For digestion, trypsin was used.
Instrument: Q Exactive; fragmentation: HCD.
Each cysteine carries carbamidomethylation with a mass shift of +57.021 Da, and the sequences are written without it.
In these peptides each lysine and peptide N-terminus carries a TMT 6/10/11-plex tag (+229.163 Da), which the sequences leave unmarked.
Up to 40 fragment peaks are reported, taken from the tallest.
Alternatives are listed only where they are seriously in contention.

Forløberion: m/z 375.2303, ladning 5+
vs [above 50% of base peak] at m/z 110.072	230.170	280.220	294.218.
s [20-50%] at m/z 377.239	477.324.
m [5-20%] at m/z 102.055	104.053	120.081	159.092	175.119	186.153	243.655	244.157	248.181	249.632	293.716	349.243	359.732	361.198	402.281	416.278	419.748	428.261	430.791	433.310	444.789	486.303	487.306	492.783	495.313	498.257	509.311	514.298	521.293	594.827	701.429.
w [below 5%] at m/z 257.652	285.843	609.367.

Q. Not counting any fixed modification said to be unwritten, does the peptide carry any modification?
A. None.

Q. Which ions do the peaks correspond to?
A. 359.73 (y3^2); 428.26 (y4^2); 285.84 (y4^3); 492.78 (y5^2); 521.29 (y6^2); 594.83 (y7^2); 294.22 (b1^2); 416.28 (b3^2); 444.79 (b4^2); 509.31 (b5^2); 701.43 (y3-17); 419.75 (y4-17^2); 102.06 (E immonium); 110.07 (H immonium); 120.08 (F immonium); 159.09 (W immonium); 230.17 (intact tag)

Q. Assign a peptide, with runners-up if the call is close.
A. KPFGEHWRK
Match confidence: 99%
Also possible: none found

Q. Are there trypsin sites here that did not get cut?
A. Yes, 1; the enzyme did not cut after R8.

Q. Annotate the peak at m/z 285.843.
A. For m/z 285.843, the assignment is y4^3: the last 4 residues (HWRK), charge 3+.

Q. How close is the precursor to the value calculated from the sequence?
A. The deviation from the calculated m/z of 375.2300 is +0.7 ppm.

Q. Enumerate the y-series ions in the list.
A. y3, y4, y5, y6 and y7.